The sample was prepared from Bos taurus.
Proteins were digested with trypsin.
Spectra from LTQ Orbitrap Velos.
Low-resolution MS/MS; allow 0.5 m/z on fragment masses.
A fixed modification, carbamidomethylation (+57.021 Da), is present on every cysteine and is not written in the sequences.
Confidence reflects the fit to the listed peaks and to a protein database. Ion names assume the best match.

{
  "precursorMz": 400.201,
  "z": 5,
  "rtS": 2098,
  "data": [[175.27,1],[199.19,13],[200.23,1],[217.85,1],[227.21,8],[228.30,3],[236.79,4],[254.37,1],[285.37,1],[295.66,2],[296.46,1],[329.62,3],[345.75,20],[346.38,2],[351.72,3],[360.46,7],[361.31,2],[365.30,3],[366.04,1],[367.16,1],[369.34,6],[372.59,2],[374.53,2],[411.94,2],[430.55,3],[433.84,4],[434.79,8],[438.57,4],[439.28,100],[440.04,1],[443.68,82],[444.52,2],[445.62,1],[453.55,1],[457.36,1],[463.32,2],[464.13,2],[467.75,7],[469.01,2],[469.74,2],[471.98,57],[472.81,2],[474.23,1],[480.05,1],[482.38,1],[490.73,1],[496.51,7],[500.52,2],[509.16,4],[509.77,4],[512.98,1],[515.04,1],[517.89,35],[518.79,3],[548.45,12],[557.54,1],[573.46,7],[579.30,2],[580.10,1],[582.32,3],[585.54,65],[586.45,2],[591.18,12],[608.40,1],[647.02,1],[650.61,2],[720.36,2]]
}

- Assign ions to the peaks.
  199.19 is a2; 227.21 is b2; 236.79 is y3++; 329.62 is y5++; 345.75 is y9+++; 433.84 is y7++; 471.98 is y3; 472.81 is y3 13C; 517.89 is y9++; 548.45 is y14+++; 582.32 is y10++; 591.18 is y15+++ or b5-NH3

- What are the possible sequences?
  LLQRPPEEPAAHADCHR - 0.99

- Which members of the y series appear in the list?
  y3, y5, y7, y9, y10 and y14.

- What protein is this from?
  Inhibin alpha chain (INHA, P07994), residues 242 to 258.

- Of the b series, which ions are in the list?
  b2.